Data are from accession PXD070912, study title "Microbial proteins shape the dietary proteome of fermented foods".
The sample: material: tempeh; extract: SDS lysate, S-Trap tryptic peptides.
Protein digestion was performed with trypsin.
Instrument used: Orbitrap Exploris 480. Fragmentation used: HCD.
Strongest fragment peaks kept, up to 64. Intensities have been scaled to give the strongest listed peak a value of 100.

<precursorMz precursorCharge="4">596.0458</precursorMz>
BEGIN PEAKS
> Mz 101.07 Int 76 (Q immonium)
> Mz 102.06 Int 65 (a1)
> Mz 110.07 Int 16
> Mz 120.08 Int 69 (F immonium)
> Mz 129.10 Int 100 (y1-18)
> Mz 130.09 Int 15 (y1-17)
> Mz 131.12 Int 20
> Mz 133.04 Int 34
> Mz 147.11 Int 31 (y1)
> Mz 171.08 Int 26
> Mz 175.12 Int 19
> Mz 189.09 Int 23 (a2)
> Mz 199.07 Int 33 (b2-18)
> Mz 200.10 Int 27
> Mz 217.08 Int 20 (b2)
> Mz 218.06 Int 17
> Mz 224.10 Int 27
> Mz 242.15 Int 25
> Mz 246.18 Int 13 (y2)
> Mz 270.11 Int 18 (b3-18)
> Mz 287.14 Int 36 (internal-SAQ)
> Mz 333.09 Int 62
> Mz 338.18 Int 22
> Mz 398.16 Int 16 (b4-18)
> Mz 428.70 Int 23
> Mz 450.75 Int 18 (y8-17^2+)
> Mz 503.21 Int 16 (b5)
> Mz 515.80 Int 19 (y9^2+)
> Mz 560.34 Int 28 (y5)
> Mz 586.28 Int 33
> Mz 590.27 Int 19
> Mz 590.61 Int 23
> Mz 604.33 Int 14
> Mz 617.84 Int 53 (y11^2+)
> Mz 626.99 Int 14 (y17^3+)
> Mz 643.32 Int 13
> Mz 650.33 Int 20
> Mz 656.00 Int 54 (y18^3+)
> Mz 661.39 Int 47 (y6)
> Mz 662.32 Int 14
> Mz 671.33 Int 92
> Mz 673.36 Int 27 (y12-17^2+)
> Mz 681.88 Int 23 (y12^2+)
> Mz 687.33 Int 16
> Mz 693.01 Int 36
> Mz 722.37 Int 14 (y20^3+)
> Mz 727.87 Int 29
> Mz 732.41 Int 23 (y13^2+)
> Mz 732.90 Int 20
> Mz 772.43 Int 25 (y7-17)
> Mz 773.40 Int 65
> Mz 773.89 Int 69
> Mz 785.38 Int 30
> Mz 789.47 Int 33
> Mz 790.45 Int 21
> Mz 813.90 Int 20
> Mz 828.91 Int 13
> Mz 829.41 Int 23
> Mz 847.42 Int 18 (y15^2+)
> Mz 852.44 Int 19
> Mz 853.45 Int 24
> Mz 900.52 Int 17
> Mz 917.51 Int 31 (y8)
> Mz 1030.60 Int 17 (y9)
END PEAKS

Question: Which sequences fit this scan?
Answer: ESAQSGKDN[Deamidated]TQGFLQQTGEKVK
Match confidence: probable
Alternatives: ESAQSGKDNTQ[Deamidated]GFLQQTGEKVK, outside chance
The doubt is over which residue is modified.

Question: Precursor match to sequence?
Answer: From the calculated m/z, 596.0449, an error of +1.4 ppm follows.

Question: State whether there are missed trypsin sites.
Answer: Number missed: 2, directly after K7 and K20.

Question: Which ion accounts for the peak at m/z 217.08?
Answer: mz=217.08; ion=b2; description=the first 2 residues (ES), charge 1+

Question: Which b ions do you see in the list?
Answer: b2 and b5.